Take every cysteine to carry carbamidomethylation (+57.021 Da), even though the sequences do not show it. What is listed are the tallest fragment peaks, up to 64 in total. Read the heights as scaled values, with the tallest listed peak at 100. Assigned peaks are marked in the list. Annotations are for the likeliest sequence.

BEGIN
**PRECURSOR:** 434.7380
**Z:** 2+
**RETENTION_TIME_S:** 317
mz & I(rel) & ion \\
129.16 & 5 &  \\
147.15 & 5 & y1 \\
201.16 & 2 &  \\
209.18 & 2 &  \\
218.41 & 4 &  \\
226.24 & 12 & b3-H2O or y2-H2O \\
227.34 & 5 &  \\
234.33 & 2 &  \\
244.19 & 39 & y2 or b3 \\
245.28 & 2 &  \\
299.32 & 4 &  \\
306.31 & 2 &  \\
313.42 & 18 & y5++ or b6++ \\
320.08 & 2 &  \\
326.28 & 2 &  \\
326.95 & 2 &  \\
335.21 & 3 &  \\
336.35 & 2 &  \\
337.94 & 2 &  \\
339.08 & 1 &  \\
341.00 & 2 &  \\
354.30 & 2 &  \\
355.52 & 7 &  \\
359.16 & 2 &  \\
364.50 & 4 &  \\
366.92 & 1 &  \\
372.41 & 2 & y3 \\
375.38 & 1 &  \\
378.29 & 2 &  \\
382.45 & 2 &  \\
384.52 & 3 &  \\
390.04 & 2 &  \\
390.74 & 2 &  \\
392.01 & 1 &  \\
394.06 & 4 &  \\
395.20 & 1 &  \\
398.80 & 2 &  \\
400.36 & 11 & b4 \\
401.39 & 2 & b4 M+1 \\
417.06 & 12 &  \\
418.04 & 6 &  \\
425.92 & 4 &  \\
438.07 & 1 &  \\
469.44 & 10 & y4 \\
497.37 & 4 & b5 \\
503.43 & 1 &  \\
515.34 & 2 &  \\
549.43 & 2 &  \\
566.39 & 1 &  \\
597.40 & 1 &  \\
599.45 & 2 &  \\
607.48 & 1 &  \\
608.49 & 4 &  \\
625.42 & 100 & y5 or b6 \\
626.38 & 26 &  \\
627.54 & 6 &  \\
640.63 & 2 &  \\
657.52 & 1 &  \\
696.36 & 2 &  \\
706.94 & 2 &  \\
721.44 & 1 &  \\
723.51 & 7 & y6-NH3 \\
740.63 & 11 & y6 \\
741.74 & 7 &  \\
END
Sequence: GADRPQPK
Certainty: 0.98
Modified residues: none
Calculated mass: 867.4563 Da
Precursor error: +6.0 ppm
Explained intensity: 57%
Bond coverage: 4 of 7
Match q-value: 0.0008

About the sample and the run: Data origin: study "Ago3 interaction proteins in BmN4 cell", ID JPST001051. The sample was obtained from Bombyx mori. The sample: strain: BmN4; material: cell lysate; extract: anti-Ago3 immunoprecipitate. The digestion used trypsin. The peptide ions were fragmented by CID; the mass spectrometer was LTQ Orbitrap Velos. Expect fragment mass errors of up to 0.5 m/z.